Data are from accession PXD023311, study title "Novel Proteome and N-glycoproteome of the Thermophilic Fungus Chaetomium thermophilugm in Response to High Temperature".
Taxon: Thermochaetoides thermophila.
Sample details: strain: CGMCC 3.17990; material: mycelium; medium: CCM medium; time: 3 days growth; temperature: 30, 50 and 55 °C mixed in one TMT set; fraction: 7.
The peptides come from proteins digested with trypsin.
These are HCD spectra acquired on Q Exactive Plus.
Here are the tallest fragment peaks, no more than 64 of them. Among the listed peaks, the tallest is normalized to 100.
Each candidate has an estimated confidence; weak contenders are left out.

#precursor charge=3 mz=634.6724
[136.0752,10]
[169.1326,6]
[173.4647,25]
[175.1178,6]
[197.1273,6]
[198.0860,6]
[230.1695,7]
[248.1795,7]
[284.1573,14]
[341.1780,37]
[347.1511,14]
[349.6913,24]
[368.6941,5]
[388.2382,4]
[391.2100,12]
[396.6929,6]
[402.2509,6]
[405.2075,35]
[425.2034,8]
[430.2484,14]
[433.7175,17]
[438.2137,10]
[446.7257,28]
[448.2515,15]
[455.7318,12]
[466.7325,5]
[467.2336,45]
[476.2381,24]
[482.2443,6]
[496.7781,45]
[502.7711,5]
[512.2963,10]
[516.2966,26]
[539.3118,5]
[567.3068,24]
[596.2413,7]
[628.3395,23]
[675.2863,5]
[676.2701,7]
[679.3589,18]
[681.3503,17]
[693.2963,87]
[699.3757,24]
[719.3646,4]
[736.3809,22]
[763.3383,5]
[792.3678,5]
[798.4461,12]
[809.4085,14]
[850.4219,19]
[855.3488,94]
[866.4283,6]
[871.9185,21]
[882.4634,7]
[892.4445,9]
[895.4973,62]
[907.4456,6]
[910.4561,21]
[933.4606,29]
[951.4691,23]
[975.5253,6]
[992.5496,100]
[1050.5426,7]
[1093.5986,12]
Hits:
1. (tmt)-AEHNQTPPVAPEQVR, 99%
Mods: a TMT 6/10/11-plex tag on the N-terminus; Formula: C79[13C]4H133N24[15N]O26; Calculated mass: 1900.9958 Da; Error: -0.2 ppm; Explained intensity: 48%; Bond coverage: 10 of 14; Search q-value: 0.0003; Protein: Ubiquitin interaction domain-containing protein (CTHT_0028720, G0S7T2); Protein positions: 942-956; Organism: Chaetomium thermophilum; Residues whose order the peaks leave open: A1-E2, P11-V14
Fragment ions: 175.1178: y(1); 628.3395: y(5); 699.3757: y(6); 798.4461: y(7); 895.4973: y(8); 448.2515: y(8)++; 992.5496: y(9); 496.7781: y(9)++; 1093.5986: y(10); 430.2484: b(2); 567.3068: b(3); 284.1573: b(3)++; 681.3503: b(4); 341.1780: b(4)++; 809.4085: b(5); 405.2075: b(5)++; 910.4561: b(6); 455.7318: b(6)++; 391.2100: y(7)-NH3++; 975.5253: y(9)-NH3; 396.6929: b(5)-NH3++; 892.4445: b(6)-H2O; 446.7257: b(6)-H2O++; 539.3118: a(3); 882.4634: a(6); 169.1326: int PV-CO; 197.1273: int PV; 230.1695: whole tag